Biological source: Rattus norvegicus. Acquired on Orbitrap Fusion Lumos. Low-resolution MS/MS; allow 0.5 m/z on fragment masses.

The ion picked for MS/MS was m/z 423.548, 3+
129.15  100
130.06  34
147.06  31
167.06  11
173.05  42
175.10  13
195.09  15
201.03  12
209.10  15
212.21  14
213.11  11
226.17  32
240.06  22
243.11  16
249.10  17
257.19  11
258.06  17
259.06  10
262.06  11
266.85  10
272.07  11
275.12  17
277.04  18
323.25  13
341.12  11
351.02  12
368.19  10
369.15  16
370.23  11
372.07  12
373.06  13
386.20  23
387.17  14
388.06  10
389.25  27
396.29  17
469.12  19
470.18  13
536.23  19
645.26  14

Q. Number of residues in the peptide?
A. The peptide has 10 residues.

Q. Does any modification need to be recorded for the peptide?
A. Yes (oxidation on M4).

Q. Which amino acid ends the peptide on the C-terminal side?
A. The residue is lysine (K).

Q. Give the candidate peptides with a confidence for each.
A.
* KQEM[Oxidation]EAFNKK - 99%

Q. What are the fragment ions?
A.
b2^2 or y1-H2O: 129.15
y1: 147.06
y3: 389.25
b3: 386.20
b2-NH3: 240.06
y4: 536.23
y2: 275.12
b3-NH3 or y6^2: 369.15
y3^2: 195.09
b2 or y2-H2O: 257.19
b3-H2O: 368.19

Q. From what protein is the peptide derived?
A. Spectrin beta chain, non-erythrocytic 2 (Sptbn2, Q9QWN8), residues 2228 to 2237.

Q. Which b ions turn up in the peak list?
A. b3.

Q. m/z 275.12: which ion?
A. The ion at m/z 275.12 is y2, corresponding to the last 2 residues (KK), charge 1+.